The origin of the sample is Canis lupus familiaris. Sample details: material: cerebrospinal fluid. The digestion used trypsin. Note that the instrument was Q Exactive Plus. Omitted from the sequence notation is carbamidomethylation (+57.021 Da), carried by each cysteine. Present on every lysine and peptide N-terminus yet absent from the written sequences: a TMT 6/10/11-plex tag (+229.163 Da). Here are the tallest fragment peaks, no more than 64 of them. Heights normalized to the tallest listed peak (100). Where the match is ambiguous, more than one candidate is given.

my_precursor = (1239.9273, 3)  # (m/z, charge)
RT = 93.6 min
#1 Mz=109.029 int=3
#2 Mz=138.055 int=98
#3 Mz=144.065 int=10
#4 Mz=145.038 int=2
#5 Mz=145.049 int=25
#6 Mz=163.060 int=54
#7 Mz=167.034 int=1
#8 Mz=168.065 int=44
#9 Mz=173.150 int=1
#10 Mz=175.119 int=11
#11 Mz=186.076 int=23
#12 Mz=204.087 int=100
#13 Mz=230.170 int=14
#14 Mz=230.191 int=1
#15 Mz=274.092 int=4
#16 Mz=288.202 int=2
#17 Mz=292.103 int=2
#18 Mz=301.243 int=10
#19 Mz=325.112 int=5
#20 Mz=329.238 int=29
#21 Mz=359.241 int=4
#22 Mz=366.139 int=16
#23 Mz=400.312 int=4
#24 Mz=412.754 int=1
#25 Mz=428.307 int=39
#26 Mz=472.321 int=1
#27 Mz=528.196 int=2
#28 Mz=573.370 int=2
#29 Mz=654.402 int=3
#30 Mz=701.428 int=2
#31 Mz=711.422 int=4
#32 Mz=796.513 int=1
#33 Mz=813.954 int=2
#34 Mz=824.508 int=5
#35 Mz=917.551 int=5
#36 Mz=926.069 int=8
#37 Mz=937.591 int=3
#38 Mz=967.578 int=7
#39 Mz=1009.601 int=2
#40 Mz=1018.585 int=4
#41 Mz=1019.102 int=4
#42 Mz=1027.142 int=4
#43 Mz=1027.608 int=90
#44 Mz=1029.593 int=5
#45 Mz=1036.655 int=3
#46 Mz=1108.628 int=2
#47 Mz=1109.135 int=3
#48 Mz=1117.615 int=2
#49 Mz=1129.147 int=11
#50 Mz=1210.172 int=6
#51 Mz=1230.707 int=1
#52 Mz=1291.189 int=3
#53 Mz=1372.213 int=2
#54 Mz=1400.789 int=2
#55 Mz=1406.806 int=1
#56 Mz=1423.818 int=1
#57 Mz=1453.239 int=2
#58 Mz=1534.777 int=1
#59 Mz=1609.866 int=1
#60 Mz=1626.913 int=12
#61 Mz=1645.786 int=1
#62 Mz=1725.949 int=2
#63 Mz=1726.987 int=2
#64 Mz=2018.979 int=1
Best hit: VVPEGILVNQTLAIR carrying about 1865 Da of N-glycan of unsettled composition, taking the precursor as the M+2 isotope peak
Match probability: 90%
Other possibilities: nothing close
Fragment ions:
138.055  ox HexNAc fragment
144.065  ox HexNAc fragment
168.065  ox HexNAc-2H2O
175.119  y(1)
186.076  ox HexNAc-H2O
204.087  ox HexNAc
230.170  tag ion
288.202  y(2)
301.243  a(1)
329.238  b(1)
359.241  y(3)
366.139  ox HexHexNAc
400.312  a(2)
428.307  b(2)
472.321  y(4)
528.196  ox Hex2HexNAc
573.370  y(5)
654.402  b(4)
701.428  y(6)
711.422  b(5)
796.513  a(6)
824.508  b(6)
926.069  Y0(2+)
937.591  b(7)
1036.655  b(8)
1129.147  Y2(2+)
1210.172  Y3(2+)
1291.189  Y4(2+)
1372.213  Y5(2+)
1406.806  y(13)-17
1423.818  y(13)